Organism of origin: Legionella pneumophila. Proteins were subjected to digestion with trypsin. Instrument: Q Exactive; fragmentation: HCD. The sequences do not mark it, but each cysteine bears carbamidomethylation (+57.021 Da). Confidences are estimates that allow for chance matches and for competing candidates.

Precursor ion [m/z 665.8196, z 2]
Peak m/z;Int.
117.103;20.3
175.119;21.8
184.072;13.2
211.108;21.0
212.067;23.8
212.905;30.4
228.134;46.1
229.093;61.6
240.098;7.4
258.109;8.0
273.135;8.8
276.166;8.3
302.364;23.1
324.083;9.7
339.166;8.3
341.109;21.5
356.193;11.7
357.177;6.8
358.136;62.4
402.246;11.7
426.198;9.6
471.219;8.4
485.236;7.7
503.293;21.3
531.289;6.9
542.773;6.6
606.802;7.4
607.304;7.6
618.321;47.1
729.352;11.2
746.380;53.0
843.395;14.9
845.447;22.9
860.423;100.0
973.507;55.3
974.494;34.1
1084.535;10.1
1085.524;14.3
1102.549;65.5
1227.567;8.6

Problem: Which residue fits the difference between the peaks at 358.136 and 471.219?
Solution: Gap 113.083: leucine or isoleucine (L/I), residue mass 113.084.

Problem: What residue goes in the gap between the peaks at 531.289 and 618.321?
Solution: The match is serine (S): gap 87.032, residue mass 87.032.

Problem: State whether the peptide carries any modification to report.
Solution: Yes, as follows: deamidation on Q3.

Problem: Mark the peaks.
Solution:
y1: 175.119
b2-17: 212.067
int IN: 228.134
b2: 229.093
b3-17: 341.109
int INQ: 356.193
int NQ[Deamidated]I: 357.177
b3: 358.136
y3: 402.246
b4: 471.219
int Q[Deamidated]INQ: 485.236
y4: 531.289
y9-18^2: 542.773
y5: 618.321
y6-17: 729.352
y6: 746.380
y7-17: 843.395
y7: 860.423
y8: 973.507
y9-18: 1084.535
y9-17: 1085.524
y9: 1102.549

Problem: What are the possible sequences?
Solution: NNQ[Deamidated]INQSENLR
Confidence: 0.99
Competing matches: none

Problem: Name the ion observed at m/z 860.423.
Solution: The peak at m/z 860.423 belongs to y7, i.e. the last 7 residues (NQSENLR), charge 1+.

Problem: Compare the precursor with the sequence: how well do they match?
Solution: A theoretical m/z of 665.8209 puts the error at -2.0 ppm.

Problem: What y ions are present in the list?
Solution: y1, y3, y4, y5, y6, y7, y8 and y9.

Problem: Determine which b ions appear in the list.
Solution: b2, b3 and b4.